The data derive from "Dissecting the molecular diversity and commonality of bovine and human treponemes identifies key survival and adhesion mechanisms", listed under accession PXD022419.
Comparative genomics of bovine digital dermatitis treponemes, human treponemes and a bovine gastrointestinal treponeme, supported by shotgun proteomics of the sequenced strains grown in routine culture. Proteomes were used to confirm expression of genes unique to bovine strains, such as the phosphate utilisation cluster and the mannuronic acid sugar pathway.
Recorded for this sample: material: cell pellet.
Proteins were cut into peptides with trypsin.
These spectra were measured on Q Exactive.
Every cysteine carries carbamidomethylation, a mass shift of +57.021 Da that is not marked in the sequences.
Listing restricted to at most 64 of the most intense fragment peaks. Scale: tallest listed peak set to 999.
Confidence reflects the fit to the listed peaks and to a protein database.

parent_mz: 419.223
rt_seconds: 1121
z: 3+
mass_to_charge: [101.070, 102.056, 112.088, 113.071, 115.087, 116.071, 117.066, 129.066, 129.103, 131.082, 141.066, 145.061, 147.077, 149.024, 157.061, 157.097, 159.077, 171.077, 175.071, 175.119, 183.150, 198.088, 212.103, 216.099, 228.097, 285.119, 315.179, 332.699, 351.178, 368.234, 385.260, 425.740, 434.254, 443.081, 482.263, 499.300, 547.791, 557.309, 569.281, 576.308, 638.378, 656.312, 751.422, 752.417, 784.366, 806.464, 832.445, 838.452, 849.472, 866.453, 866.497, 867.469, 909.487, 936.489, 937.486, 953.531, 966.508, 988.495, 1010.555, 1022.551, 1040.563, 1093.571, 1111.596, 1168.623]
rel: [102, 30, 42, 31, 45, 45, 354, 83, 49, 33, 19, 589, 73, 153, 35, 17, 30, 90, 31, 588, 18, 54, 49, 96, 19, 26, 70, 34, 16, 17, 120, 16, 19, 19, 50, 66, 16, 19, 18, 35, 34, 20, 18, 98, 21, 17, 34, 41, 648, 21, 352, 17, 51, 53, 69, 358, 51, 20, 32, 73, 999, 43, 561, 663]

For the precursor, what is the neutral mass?
It comes to 1254.647 Da, via (m/z − 1.00728) × 3.

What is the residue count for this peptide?
It contains 12 residues.

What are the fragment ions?
int GA-CO = 101.070, imm R-NH3 = 112.088, a(2) = 117.066, int GA = 129.066, int AS-CO = 131.082, int AS-H2O = 141.066, b(2) = 145.061, int SS-CO = 147.077, int SS-H2O = 157.061, int AS = 159.077, int SS = 175.071, y(1) = 175.119, b(3)-H2O = 198.088, int PN = 212.103, b(3) = 216.099, b(4)-H2O = 285.119, y(3)-NH3 = 368.234, y(3) = 385.260, y(4) = 499.300, y(10)-NH3++ = 547.791, y(5)-NH3 = 638.378, y(6)-NH3 = 752.417, y(7)-NH3 = 849.472, y(7) = 866.497, y(8) = 953.531, y(9)-H2O = 1022.551, y(9) = 1040.563, y(10) = 1111.596, y(11) = 1168.623

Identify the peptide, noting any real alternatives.
SGASSPNRNPLR
Est. probability: 99%

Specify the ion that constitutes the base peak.
The ion y(9) accounts for m/z 1040.563: the last 9 residues (SSPNRNPLR), charge 1+.

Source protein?
Pyrophosphate--fructose 6-phosphate 1-phosphotransferase (pfp, A0A0B7GS32, Treponema phagedenis), residues 62 to 73.

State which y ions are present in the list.
y1, y3, y4, y7, y8, y9, y10 and y11.